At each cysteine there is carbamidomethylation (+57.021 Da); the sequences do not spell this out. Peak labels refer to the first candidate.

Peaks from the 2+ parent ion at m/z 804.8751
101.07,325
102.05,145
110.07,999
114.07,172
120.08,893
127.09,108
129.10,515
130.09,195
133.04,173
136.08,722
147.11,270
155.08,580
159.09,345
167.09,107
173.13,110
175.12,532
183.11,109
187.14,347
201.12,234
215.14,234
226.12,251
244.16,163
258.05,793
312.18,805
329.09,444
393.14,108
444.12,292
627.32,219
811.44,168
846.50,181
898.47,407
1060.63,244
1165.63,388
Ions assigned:
y1 175.12
y2 312.18
y5 627.32
y7 811.44
y8 898.47
y11 1165.63
b2 258.05
b3 329.09
b4 444.12
a1 133.04
PG-CO internal 127.09
PG internal 155.08
LS-CO internal 173.13
LS-H2O internal 183.11
LS internal 201.12
H immonium 110.07
Best match: CN(-nh3)ADPGLSALLSDHR
Match confidence: leaning
Precursor neutral mass: 1607.736 Da

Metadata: The sample originates from Rattus norvegicus. The study defines the protein composition of scent marks deposited by female rats and compares it with voided urine and clitoral gland extracts to identify the tissue origin of scent proteins. Samples come from Brown Norway and Wistar Han laboratory females and from wild-caught females, and were analysed by label-free quantitative proteomics. Digestion was done with trypsin.